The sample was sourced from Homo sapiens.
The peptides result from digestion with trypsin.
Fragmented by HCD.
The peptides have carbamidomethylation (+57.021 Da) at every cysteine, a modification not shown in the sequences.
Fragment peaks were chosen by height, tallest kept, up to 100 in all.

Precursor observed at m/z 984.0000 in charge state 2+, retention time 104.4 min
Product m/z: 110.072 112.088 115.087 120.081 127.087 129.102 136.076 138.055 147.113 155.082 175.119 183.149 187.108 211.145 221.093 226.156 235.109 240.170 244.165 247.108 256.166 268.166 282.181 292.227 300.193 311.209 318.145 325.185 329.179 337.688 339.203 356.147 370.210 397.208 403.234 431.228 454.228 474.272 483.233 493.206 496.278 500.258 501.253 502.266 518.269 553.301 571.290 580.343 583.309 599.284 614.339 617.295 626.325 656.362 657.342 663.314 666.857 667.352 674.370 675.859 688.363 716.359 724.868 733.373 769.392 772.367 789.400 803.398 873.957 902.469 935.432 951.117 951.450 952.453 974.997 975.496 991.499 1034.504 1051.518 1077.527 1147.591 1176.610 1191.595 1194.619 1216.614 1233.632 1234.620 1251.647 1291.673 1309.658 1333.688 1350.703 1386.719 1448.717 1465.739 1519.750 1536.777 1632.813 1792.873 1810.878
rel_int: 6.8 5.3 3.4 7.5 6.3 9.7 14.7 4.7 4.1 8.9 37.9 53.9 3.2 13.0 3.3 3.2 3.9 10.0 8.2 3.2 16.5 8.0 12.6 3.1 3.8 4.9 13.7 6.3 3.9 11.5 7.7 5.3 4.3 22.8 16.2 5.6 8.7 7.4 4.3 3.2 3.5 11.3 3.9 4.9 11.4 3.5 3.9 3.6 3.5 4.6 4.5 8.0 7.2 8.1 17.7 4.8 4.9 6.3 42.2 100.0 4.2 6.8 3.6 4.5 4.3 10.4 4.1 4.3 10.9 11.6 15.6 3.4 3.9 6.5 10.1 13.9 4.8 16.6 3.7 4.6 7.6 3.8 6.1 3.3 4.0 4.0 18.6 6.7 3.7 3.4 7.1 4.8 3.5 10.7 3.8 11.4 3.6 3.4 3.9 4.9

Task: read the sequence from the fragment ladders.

Precursor at m/z 984.0000 and 2+, hence neutral mass 1965.985 Da.

We read the y series from the C-terminus, starting from water plus a proton (19.018):
y1 175.119: +156.101 = R
y? 674.370: +499.251 = a gap of unknown composition
y? 789.400: +115.030 = D
y? 952.453: +163.053 = Y
y? 1051.518: +99.065 = V
y? 1251.647: +200.129 = a gap, perhaps L/I + S, or T + V
y? 1350.703: +99.056 = V
y? 1465.739: +115.036 = D
y? 1536.777: +71.038 = A
Remainder from the last y ion to MH+: 430.22 = a gap of unknown composition

Starting from a proton (1.007), the b series reads from the N-terminus:
b2 221.093: +220.086 = a gap, perhaps G + Y
b3 318.145: +97.052 = P
b4 431.228: +113.083 = L/I
b5 502.266: +71.038 = A
b6 617.295: +115.029 = D
b7 716.359: +99.064 = V
b8 803.398: +87.039 = S
b? 1792.873: +989.475 = a gap of unknown composition
Last b ion to MH+ minus water: 156.11 = R

Across the two ladders, b 803.398 to the complement of y 1051.518: 113.08 = L/I

So far the sequence reads [220.086]PLADVSLVYD[499.251]R, with masses in place of the unread parts. Any L could be I.

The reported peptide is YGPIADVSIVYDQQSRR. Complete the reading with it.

YG accounts for the 220.086 gap (calc. 220.085).
QQSR accounts for the 499.251 gap (calc. 499.250).
The whole peptide comes to 1965.991 Da, against 1965.985 measured.

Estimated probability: 99%
Explained peaks: 112.088 imm(R-NH3) | 127.087 internal GP-CO | 136.076 imm(Y) | 155.082 internal GP | 175.119 y1 | 183.149 internal PI-CO | 187.108 internal VS | 211.145 internal PI | 221.093 b2 | 268.166 internal GPI | 282.181 internal PIA | 300.193 internal VSI | 318.145 b3 | 339.203 internal GPIA | 397.208 internal PIAD | 403.234 a4 | 431.228 b4 | 474.272 a5 | 496.278 internal PIADV | 500.258 internal QQSR | 502.266 b5 | 583.309 internal PIADVS | 599.284 b6-H2O | 617.295 b6 | 626.325 y10^2 | 656.362 y5-H2O | 657.342 y5-NH3 | 666.857 y11-H2O^2 | 667.352 y11-NH3^2 | 674.370 y5 | 675.859 y11^2 | 688.363 a7 | 716.359 b7 | 724.868 y12-NH3^2 | 733.373 y12^2 | 772.367 y6-NH3 | 789.400 y6 | 803.398 b8 | 873.957 y15^2 | 902.469 y16^2 | 935.432 y7-NH3 | 952.453 y7 | 974.997 precursor-H2O^2 | 975.496 precursor-NH3^2 | 1034.504 y8-NH3 | 1051.518 y8 | 1147.591 y9-NH3 | 1233.632 y10-H2O | 1234.620 y10-NH3 | 1251.647 y10 | 1333.688 y11-NH3 | 1350.703 y11 | 1448.717 y12-NH3 | 1465.739 y12 | 1519.750 y13-NH3 | 1536.777 y13 | 1792.873 b16